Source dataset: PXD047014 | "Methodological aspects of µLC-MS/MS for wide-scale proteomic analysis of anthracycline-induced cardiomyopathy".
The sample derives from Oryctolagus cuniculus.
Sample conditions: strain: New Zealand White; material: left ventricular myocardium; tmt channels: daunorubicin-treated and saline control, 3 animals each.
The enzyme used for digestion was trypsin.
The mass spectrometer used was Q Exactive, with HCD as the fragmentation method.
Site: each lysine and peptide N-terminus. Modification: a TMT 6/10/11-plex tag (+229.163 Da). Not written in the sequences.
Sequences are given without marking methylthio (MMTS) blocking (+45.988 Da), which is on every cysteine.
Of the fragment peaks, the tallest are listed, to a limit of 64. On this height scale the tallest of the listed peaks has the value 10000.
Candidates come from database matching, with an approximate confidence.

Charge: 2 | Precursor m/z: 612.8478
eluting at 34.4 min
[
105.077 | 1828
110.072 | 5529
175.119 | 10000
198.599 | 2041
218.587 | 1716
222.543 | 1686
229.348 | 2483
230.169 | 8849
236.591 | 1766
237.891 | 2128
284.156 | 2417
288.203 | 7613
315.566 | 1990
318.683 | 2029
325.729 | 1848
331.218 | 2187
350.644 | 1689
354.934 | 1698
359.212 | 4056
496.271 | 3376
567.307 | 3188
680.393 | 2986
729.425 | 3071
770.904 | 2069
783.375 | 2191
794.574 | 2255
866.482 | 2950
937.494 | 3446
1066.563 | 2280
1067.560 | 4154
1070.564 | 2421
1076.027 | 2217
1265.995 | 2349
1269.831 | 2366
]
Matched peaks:
- 175.12: y1 +R
- 288.20: y2 +L
- 729.43: y6
- 866.48: y7 +H
- 359.21: b1 +E
- 496.27: b2 +H
- 567.31: b3 +A
- 680.39: b4 +L
- 937.49: b6 +QE
- 331.22: a1
- 110.07: imm. H
- 230.17: whole tag
Sequence: EHALQELR 0.99
Monoisotopic mass: 1223.6825 Da; Precursor mass error: -1.2 ppm; Bond coverage: 6 of 7; Source protein: Heat shock protein family A (Hsp70) member 12B (HSPA12B, G1T3X8); Organism: Oryctolagus cuniculus; Order not shown by the fragments: Q5-E6